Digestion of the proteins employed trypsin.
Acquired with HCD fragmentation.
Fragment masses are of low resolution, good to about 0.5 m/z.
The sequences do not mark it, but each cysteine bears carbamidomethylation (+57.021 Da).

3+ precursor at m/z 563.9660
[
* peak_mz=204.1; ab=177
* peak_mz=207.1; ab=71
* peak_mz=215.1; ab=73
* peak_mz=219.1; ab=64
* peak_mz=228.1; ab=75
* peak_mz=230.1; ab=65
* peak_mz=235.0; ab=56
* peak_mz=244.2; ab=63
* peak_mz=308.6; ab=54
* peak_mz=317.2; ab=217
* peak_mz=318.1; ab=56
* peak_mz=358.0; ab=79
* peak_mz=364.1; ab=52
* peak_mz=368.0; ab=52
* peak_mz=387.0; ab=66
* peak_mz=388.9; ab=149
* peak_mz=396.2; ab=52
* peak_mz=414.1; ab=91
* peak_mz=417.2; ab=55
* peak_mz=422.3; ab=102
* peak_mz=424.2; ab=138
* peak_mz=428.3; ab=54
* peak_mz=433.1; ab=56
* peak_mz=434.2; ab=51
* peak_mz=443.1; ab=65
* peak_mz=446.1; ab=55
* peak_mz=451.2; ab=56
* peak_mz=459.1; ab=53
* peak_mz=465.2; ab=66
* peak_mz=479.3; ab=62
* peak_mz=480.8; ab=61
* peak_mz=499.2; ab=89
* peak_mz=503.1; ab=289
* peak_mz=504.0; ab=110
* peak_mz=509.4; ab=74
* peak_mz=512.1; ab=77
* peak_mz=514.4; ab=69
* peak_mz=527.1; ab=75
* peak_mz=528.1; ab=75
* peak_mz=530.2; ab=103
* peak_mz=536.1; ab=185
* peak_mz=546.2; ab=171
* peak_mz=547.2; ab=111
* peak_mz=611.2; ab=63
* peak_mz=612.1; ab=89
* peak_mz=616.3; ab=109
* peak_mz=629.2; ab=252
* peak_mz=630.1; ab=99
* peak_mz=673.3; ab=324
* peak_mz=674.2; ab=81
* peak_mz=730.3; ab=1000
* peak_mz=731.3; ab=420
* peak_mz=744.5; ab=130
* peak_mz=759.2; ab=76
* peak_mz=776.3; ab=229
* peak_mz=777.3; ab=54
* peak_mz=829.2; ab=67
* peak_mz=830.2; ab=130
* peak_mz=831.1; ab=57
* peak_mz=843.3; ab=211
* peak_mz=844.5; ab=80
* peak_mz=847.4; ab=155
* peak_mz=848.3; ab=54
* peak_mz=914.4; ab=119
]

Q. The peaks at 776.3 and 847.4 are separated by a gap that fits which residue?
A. gap=71.1; residue=alanine (A); residue mass=71.0

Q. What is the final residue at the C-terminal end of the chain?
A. K = lysine.

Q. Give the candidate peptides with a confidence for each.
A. NDQTAVFALGGLGEIGK
Estimated confidence: secure
Also possible: none close

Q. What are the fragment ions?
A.
- y2+, 204.1
- b2+, 230.1
- y6++, 308.6
- y3+, 317.2
- b3+, 358.0
- y9++, 422.3
- b8++, 424.2
- y4+, 446.1
- b4+, 459.1
- b9++, 480.8
- y5+, 503.1
- y5+ M+1, 504.0
- b5-H2O+, 512.1
- b5+, 530.2
- b6-H2O+, 611.2
- b6-NH3+, 612.1
- y6+, 616.3
- b6+, 629.2
- b6+ M+1, 630.1
- y7+, 673.3
- y7+ M+1, 674.2
- y8+, 730.3
- y8+ M+1, 731.3
- b7-NH3+, 759.2
- b7+, 776.3
- b7+ M+1, 777.3
- y9+, 843.3
- y9+ M+1, 844.5
- b8+, 847.4
- b8+ M+1, 848.3
- y10+, 914.4

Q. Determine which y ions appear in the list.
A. y2, y3, y4, y5, y6, y7, y8, y9 and y10.

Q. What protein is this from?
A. Ribonuclease J1 (rnjA, Q45493), residues 6 to 22.